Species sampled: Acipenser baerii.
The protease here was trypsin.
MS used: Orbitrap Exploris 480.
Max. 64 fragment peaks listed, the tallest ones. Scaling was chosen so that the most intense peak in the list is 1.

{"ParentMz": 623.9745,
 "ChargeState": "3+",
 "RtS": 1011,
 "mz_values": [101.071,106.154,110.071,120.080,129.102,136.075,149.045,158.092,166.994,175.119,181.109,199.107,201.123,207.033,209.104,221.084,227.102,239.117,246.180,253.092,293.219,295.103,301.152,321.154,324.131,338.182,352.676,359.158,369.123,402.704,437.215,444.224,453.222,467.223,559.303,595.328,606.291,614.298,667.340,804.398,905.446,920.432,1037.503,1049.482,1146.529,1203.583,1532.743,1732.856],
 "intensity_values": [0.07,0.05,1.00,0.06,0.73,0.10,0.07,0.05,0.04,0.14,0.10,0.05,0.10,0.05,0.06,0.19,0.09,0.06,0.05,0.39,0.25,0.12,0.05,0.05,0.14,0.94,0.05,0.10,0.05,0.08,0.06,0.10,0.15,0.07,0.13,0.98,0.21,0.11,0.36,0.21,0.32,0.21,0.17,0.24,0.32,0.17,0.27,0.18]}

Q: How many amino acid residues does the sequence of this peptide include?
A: Residue count: 16.

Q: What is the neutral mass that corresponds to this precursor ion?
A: 1868.902 Da. Working: subtract the proton mass 1.00728 from the m/z, then multiply by 3.

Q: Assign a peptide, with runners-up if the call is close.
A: HDAIKEN[Deamidated]GVTHTIDYR [high]

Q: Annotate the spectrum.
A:
- 110.071: imm(H)
- 338.182: y2
- 253.092: b2
- 667.340: y5
- 905.446: y7
- 1532.743: b14
- 1049.482: b10-NH3
- 804.398: y6
- 1732.856: y15
- 1203.583: b11
- 453.222: y7++
- 324.131: b3
- 175.119: y1
- 201.123: internal VT
- 136.075: imm(Y)
- 444.224: y7-H2O++
- 402.704: y6++
- 467.223: internal HTID
- 437.215: b4
- 321.154: y2-NH3
- 158.092: y1-NH3